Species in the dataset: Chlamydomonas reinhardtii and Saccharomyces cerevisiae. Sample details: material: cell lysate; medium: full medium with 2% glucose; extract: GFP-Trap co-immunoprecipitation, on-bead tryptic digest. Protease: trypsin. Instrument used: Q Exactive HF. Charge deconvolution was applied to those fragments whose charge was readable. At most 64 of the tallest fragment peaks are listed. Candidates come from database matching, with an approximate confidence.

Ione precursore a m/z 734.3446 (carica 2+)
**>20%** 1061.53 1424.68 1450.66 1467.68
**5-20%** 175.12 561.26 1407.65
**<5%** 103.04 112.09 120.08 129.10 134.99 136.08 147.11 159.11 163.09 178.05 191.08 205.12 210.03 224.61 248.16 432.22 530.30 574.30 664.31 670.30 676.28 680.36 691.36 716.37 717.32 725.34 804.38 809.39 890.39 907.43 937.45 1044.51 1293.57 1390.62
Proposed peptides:
- [+43.0058]-FTDTRKDEQER	90%
Modified residues: carbamylation on the N-terminus; Theoretical neutral mass: 1466.6750 Da; Precursor mass error: -0.2 ppm; Intensity explained: 57%; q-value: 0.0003; Protein match: Elongation factor 2 (EFT1, P32324); Position in protein: 56-66; Organism: Saccharomyces cerevisiae; Residues whose order the peaks leave open: T2-D3, T4-R5, Q9-E10
Peak assignments:
  112.09 imm R-NH3
  120.08 imm F
  163.09 a1
  175.12 y1
  191.08 b1
  432.22 y3
  561.26 y4
  664.31 b5
  676.28 y5
  725.34 p-H2O^2
  804.38 y6
  907.43 b7
  1044.51 y8-NH3
  1061.53 y8
  1293.57 b10
  1467.68 p